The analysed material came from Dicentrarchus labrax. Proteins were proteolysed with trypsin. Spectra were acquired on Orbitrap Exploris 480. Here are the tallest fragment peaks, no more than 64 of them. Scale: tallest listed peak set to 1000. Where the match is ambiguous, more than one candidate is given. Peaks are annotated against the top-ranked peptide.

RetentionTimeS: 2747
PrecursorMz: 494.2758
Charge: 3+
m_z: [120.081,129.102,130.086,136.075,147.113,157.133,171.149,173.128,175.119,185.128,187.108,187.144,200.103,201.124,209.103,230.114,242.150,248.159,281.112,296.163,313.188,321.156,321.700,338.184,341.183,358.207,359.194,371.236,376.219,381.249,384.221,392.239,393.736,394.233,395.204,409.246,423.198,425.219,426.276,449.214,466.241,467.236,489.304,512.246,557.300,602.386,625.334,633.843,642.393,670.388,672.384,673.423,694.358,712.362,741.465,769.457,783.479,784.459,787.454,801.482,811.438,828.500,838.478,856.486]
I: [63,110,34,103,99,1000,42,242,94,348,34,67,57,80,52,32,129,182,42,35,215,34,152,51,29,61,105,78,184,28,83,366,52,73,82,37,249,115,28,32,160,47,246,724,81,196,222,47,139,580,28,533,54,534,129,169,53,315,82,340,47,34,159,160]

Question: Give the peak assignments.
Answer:
y1+ +R 175.119
y2+ +Y 338.184
y3+ +S 425.219
y4+ +S 512.246
y5+ +I 625.334
y6+ +S 712.362
y7+ +V 811.438
y11++ 633.843
b3+ +TIR 371.236
b5+ +EG 557.300
b6+ +L 670.388
b7+ +V 769.457
b8+ +S 856.486
y2-NH3+ 321.156
y6-H2O+ 694.358
b8-H2O+ 838.478
a2+ 187.144
a6+ 642.393
a7+ 741.465
imm(Y) 136.075

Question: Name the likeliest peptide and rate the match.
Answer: TIREGLVSISSYR
Est. probability: 0.99
Another precursor seems to contribute: ALQALLQTK (2+, m/z 493.31): y1+ 147.113, b2+ 185.128, y2+ 248.159, b3+ 313.188, y3+ 376.219, b4+ 384.221, y4+ 489.304, y5+ 602.386, y6+ 673.423, y7+ 801.482